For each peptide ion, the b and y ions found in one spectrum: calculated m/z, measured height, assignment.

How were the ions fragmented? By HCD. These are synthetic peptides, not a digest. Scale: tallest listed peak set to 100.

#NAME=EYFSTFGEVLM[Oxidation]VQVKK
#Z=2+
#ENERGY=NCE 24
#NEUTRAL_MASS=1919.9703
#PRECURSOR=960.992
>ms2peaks
147.1128 : 16 y1;
275.2078 : 39 y2;
293.1132 : 46 b2;
374.2762 : 18 y3;
440.1816 : 26 b3;
502.3347 : 44 y4;
527.2136 : 7 b4;
601.4032 : 23 y5;
628.2613 : 9 b5;
697.8892 : 19 y12(2+);
741.4053 : 31 y13(2+);
748.4386 : 26 y6;
814.9395 : 65 y14(2+);
861.5226 : 52 y7;
896.4711 : 17 y15(2+);
1060.4622 : 15 b9;
1089.6337 : 15 y9;
1146.6552 : 100 y10;
1173.5463 : 5 b10;
1293.7235 : 59 y11;
1394.7712 : 20 y12;
1481.8032 : 14 y13

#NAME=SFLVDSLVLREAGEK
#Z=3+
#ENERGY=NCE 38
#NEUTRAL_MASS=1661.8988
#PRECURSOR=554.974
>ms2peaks
147.1128 : 34 y1;
235.1077 : 100 b2;
276.1554 : 7 y2;
333.1768 : 17 y3;
348.1918 : 14 b3;
404.2140 : 17 y4;
451.2587 : 10 y8(2+);
507.8008 : 10 y9(2+);
533.2566 : 7 y5;
551.3168 : 48 y10(2+);
608.8303 : 55 y11(2+);
658.3644 : 55 y12(2+);
689.3577 : 21 y6;
714.9065 : 31 y13(2+);
802.4418 : 45 y7;
901.5101 : 59 y8;
1014.5942 : 17 y9;
1101.6262 : 31 y10;
1216.6532 : 55 y11;
1315.7216 : 3 y12

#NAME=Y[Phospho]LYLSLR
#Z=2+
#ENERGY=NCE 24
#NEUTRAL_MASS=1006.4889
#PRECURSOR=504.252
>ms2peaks
175.1190 : 6 y1;
288.2030 : 8 y2;
326.1949 : 5 y5(2+);
357.1210 : 39 b2;
375.2350 : 55 y3;
382.7369 : 1 y6(2+);
488.3191 : 55 y4;
520.1843 : 24 b3;
633.2684 : 3 b4;
651.3824 : 100 y5;
764.4665 : 5 y6

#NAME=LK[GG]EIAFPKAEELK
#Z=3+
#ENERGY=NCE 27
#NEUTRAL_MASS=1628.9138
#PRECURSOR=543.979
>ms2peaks
147.1128 : 21 y1;
243.1396 : 5 b3(2+);
260.1969 : 56 y2;
335.2001 : 2 b5(2+);
356.2292 : 15 b2;
389.2395 : 3 y3;
407.7371 : 62 y7(2+);
408.7343 : 3 b6(2+);
481.2713 : 13 y8(2+);
485.2718 : 12 b3;
516.7899 : 11 y9(2+);
518.2820 : 4 y4;
556.8268 : 3 b9(2+);
573.3319 : 17 y10(2+);
589.3192 : 19 y5;
598.3559 : 8 b4;
621.3481 : 6 b10(2+);
637.8531 : 100 y11(2+);
669.3930 : 39 b5;
685.8694 : 43 b11(2+);
717.4141 : 12 y6;
742.4114 : 11 b12(2+);
758.9221 : 56 y12(2+);
814.4669 : 46 y7;
816.4614 : 41 b6;
913.5142 : 2 b7;
961.5353 : 6 y8;
1032.5724 : 7 y9;
1145.6565 : 2 y10

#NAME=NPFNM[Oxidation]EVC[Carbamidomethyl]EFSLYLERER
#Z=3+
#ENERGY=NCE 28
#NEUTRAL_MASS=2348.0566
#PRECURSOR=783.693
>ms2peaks
175.1190 : 8 y1;
212.1030 : 15 b2;
230.6350 : 5 y3(2+);
304.1616 : 1 y2;
359.1714 : 26 b3;
433.2299 : 1 y6(2+);
460.2627 : 1 y3;
473.2143 : 7 b4;
533.2880 : 3 y8(2+);
606.8222 : 9 y9(2+);
620.2497 : 3 b5;
671.3435 : 8 y10(2+);
751.3588 : 77 y11(2+);
800.8931 : 49 y12(2+);
865.4143 : 54 y13(2+);
938.9320 : 41 y14(2+);
995.9535 : 100 y15(2+);
1069.4877 : 39 y16(2+);
1118.0140 : 3 y17(2+)

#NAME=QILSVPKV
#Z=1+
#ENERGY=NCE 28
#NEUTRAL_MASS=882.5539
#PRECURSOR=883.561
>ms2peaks
242.1499 : 26 b2;
246.1812 : 7 y2;
343.2340 : 100 y3;
355.2340 : 20 b3;
442.2660 : 17 b4;
529.3344 : 12 y5;
541.3344 : 18 b5;
642.4185 : 12 y6

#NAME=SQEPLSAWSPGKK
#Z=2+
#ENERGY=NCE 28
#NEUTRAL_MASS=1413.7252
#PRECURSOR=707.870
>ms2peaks
147.1128 : 4 y1;
216.0979 : 74 b2;
275.2078 : 2 y2;
332.2292 : 1 y3;
345.1405 : 48 b3;
429.2820 : 24 y4;
442.1932 : 3 b4;
516.3140 : 18 y5;
535.8033 : 41 y10(2+);
555.2773 : 5 b5;
600.3246 : 14 y11(2+);
642.3093 : 5 b6;
664.3539 : 1 y12(2+);
702.3933 : 14 y6;
713.3464 : 4 b7;
773.4304 : 12 y7;
860.4625 : 23 y8;
899.4258 : 3 b8;
973.5466 : 7 y9;
986.4578 : 4 b9;
1070.5994 : 100 y10;
1199.6418 : 24 y11

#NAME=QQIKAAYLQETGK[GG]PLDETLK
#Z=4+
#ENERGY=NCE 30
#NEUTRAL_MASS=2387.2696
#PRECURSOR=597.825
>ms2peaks
147.1128 : 5 y1;
257.1244 : 4 b2;
260.1969 : 3 y2;
361.2445 : 3 y3;
370.2085 : 2 b3;
402.2242 : 2 b7(2+);
408.2291 : 33 y7(2+);
458.7662 : 1 b8(2+);
490.2871 : 7 y4;
522.7955 : 2 b9(2+);
529.2980 : 6 y8(2+);
557.8088 : 2 y9(2+);
587.3168 : 3 b10(2+);
605.3141 : 18 y5;
607.3194 : 2 y15(3+);
608.3326 : 6 y10(2+);
637.8406 : 1 b11(2+);
640.3777 : 1 b6;
666.3513 : 14 b12(2+);
672.8539 : 2 y11(2+);
673.6968 : 1 y17(3+);
711.3914 : 1 y18(3+);
718.3981 : 10 y6;
736.8832 : 5 y12(2+);
787.4203 : 8 b13(2+);
793.4252 : 3 y13(2+);
803.4410 : 5 b7;
815.4509 : 100 y7;
916.5251 : 2 b8;
1044.5836 : 1 b9;
1057.5887 : 1 y8;
1114.6102 : 3 y9;
1215.6580 : 2 y10;
1331.6954 : 1 b12

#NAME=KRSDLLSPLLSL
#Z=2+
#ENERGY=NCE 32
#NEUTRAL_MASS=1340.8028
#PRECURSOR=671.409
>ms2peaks
132.1019 : 10 y1;
219.1339 : 57 y2;
285.2033 : 2 b2;
332.2180 : 11 y3;
357.2189 : 2 b6(2+);
400.7349 : 9 b7(2+);
449.2613 : 54 b8(2+);
487.2623 : 8 b4;
505.8033 : 100 b9(2+);
542.3548 : 21 y5;
562.3453 : 56 b10(2+);
600.3464 : 11 b5;
605.8613 : 29 b11(2+);
629.3868 : 5 y6;
713.4304 : 40 b6;
800.4625 : 66 b7;
897.5153 : 8 b8;
1010.5993 : 95 b9;
1123.6833 : 45 b10;
1210.7155 : 2 b11